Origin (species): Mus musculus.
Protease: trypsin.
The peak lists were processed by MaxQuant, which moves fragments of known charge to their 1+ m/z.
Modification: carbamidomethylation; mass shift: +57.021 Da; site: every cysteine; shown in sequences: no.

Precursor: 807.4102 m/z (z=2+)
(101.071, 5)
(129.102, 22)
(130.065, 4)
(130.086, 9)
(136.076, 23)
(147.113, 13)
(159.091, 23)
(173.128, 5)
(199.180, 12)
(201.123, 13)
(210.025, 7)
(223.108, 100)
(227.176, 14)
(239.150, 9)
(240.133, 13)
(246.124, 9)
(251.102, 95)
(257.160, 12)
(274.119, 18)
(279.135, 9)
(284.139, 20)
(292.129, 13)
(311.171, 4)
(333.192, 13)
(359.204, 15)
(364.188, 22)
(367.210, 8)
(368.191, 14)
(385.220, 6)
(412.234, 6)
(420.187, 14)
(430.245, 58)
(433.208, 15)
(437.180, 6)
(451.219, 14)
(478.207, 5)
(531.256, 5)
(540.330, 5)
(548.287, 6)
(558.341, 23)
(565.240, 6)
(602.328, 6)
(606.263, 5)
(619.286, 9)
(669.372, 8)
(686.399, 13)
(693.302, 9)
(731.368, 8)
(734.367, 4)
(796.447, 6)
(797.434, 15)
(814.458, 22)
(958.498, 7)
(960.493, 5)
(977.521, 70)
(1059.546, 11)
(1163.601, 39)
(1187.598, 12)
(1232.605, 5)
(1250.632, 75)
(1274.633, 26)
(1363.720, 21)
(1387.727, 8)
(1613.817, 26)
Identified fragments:
m/z 223.108: a(2)
m/z 251.102: b(2)
m/z 1250.632: y(9)
m/z 977.521: y(7)
m/z 430.245: y(3)
m/z 1163.601: y(8)
m/z 1613.817: p
m/z 136.076: Imm-Y
m/z 159.091: Imm-W
m/z 558.341: y(4)
m/z 364.188: b(3)
m/z 129.102: y(1)-H2O
m/z 814.458: y(6)
m/z 1363.720: y(10)
m/z 284.139: PW internal
m/z 274.119: SW internal
m/z 797.434: y(6)-NH3
m/z 433.208: b(4)-H2O
m/z 451.219: b(4)
m/z 420.187: YQQ internal
m/z 333.192: y(2)
m/z 147.113: y(1)
m/z 201.123: LS internal
m/z 292.129: YQ internal
m/z 686.399: y(5)
m/z 257.160: QK internal
m/z 619.286: b(5)-H2O
m/z 130.086: y(1)-NH3
m/z 246.124: SW-CO internal
m/z 669.372: y(5)-NH3
m/z 565.240: SWYQ internal
m/z 548.287: YQQK internal
m/z 385.220: QQK internal
m/z 412.234: y(3)-H2O
m/z 437.180: SWY internal
m/z 173.128: LS-CO internal
m/z 960.493: y(7)-NH3
m/z 101.071: Imm-Q
m/z 606.263: WYQQ internal
m/z 478.207: WYQ internal
m/z 540.330: y(4)-H2O
Best candidate: SYLSWYQQKPWK - 99%
Chemical formula: C79H108N18O19
Calculated mass: 1612.8038 Da
Cleavages seen: 10 of 11
Residues the ladder does not order: S1-Y2